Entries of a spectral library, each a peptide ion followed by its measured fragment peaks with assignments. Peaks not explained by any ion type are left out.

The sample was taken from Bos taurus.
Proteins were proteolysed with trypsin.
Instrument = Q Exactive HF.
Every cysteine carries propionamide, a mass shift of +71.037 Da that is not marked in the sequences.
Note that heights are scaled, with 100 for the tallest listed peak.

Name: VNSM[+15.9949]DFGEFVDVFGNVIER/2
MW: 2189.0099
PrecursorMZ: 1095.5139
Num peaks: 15
175.120 38 y1
186.124 14 a2
214.118 32 b2
304.162 20 y2
350.101 16 internal SM[+15.9949]D
417.245 24 y3
687.378 61 y6
834.443 59 y7
933.514 48 y8
1048.549 100 y9
1147.611 61 y10
1294.690 73 y11
1480.749 97 y13
1627.816 25 y14
1742.853 25 y15
Reliability: secure, 99%